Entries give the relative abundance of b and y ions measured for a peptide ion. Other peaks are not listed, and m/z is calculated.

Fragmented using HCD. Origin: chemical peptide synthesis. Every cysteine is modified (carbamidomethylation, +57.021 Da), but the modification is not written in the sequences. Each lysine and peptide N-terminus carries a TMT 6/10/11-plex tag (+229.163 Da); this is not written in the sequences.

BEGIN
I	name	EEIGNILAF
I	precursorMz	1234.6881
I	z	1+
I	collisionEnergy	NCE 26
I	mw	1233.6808
#ProductMz  Rel. Int.  label
359.21  6  b1
488.26  16  b2
601.34  24  b3
658.36  10  b4
772.40  43  b5
876.48  2  y8
885.49  95  b6
998.57  100  b7
1069.61  98  b8
END

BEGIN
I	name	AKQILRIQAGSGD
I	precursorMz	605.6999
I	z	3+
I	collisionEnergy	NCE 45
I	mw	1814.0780
#ProductMz  Rel. Int.  label
134.04  77  y1
191.07  69  y2
278.10  13  y3
301.21  31  b1
329.74  19  b2^2
335.12  4  y4
393.77  85  b3^2
406.16  6  y5
450.31  100  b4^2
506.85  54  b5^2
584.90  13  b6^2
641.44  23  b7^2
705.47  8  b8^2
769.50  8  b10^2
803.40  12  y8
916.48  19  y9
1029.57  12  y10
1157.63  8  y11
END

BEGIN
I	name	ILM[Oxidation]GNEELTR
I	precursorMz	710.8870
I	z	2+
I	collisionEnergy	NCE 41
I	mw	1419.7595
#ProductMz  Rel. Int.  label
175.12  94  y1
276.17  12  y2
343.25  100  b1
389.25  37  y3
456.34  47  b2
518.29  39  y4
603.37  9  b3
647.34  5  y5
761.38  6  y6
774.44  4  b5
818.40  40  y7
903.48  5  b6
1032.52  5  b7
END

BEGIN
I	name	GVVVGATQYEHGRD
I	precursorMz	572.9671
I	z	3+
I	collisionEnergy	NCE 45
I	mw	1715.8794
#ProductMz  Rel. Int.  label
242.62  8  y4^2
287.19  14  b1
290.15  3  y2
347.17  19  y3
386.26  72  b2
388.67  1  y6^2
484.23  32  y4
485.33  100  b3
584.40  32  b4
613.27  14  y5
641.42  60  b5
712.46  16  b6
776.33  20  y6
813.50  4  b7
904.39  5  y7
941.56  1  b8
1005.44  3  y8
1133.50  1  y10
END

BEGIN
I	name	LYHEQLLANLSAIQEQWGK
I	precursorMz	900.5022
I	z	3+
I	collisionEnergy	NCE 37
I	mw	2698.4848
#ProductMz  Rel. Int.  label
322.19  12  b3^2
343.25  11  b1
376.28  15  y1
386.71  23  b4^2
433.30  39  y2
450.74  100  b5^2
506.32  18  b2
507.28  54  b6^2
563.83  16  b7^2
599.35  12  b8^2
619.38  25  y3
643.38  16  b3
656.37  9  b9^2
712.91  3  b10^2
747.44  13  y4
772.42  23  b4
876.48  10  y5
900.48  21  b5
1004.54  8  y6
1013.56  12  b6
1117.62  3  y7
1126.65  7  b7
1188.66  2  y8
1197.68  4  b8
1275.69  3  y9
1311.73  4  b9
END

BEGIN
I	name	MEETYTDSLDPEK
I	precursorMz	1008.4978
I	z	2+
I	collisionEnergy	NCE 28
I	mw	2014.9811
#ProductMz  Rel. Int.  label
361.21  4  b1
376.28  11  y1
490.25  6  b2
602.37  100  y3
619.30  7  b3
717.40  5  y4
720.34  5  b4
830.48  1  y5
883.41  5  b5
917.51  11  y6
984.45  3  b6
1032.54  2  y7
1099.48  13  b7
1133.59  3  y8
1186.51  2  b8
1296.65  1  y9
1299.60  2  b9
1397.70  2  y10
1414.62  36  b10
1640.72  1  b12
END

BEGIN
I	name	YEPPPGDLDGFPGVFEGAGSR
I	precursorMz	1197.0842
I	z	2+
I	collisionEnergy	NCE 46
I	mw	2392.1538
#ProductMz  Rel. Int.  label
175.12  27  y1
262.15  5  y2
319.17  8  y3
390.21  8  y4
393.23  100  b1
447.23  61  y5
522.28  56  b2
576.27  8  y6
619.33  20  b3
723.34  8  y7
822.41  5  y8
879.43  4  y9
976.48  27  y10
985.48  4  b7
1123.55  3  y11
1180.57  40  y12
1295.60  3  y13
1408.69  4  y14
END